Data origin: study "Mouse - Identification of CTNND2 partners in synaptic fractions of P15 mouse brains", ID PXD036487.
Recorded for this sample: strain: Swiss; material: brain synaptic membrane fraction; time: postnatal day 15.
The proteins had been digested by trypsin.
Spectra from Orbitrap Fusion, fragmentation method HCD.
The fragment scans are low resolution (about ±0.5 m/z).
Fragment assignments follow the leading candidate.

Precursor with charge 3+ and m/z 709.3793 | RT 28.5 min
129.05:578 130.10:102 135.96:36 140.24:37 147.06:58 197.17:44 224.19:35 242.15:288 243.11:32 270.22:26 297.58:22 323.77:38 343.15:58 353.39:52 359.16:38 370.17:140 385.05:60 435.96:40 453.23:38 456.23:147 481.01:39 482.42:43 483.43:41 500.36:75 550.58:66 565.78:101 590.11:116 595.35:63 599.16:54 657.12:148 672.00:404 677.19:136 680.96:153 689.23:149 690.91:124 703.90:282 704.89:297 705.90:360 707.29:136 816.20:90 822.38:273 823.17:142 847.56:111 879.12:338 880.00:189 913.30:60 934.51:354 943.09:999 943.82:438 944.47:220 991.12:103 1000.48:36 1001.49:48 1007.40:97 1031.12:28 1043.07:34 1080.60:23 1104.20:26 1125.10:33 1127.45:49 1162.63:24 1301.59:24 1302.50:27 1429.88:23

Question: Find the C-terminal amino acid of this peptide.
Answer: Lysine, written K.

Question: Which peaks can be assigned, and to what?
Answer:
mz,ion
147.06,y(1)
359.16,y(3)
456.23,y(4)
705.90,y(6)
657.12,y(11)(2+)
822.38,y(14)(2+)
879.12,y(15)(2+)
943.09,y(16)(2+)
1007.40,y(17)(2+)
672.00,y(17)(3+)
242.15,b(2)
370.17,b(3)
343.15,b(6)(2+)
1127.45,b(10)
590.11,b(15)(3+)
129.05,y(1)-18
689.23,y(6)-17
224.19,b(2)-18
135.96,Imm-Y

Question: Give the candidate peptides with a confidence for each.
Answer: LKQITTELAEHRSYPPDK
Chance of being right: 99%